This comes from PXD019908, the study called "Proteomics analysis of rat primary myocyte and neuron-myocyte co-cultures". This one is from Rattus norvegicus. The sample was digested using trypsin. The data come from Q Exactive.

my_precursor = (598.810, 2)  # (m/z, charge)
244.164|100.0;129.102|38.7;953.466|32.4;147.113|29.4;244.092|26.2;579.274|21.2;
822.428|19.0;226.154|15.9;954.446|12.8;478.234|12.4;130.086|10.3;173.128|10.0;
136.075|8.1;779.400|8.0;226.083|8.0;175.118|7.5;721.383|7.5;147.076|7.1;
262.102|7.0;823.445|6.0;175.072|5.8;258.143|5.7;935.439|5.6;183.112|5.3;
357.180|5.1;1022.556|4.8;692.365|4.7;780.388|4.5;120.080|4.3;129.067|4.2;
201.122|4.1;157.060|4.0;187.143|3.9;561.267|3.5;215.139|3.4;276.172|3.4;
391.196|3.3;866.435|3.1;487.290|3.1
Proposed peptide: SSSITSFKDPK (99%)
Mods: none
Monoisotopic mass: 1195.6085 Da
Matched intensity: 77%
Cleavages seen: 7 of 10
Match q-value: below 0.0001
What each peak is: y(1) 147.113 | y(2) 244.164 | y(4) 487.290 | y(6) 721.383 | y(7) 822.428 | y(9) 1022.556 | b(2) 175.072 | b(3) 262.102 | b(9) 953.466 | y(1)-H2O 129.102 | y(1)-NH3 130.086 | y(2)-H2O 226.154 | b(2)-H2O 157.060 | b(3)-H2O 244.092 | b(4)-H2O 357.180 | b(9)-H2O 935.439 | a(2) 147.076 | internal SI-CO 173.128 | internal SI-H2O 183.112 | internal IT-CO 187.143 | internal SI 201.122 | internal IT 215.139 | internal FK 276.172 | internal FKD 391.196 | imm. F 120.080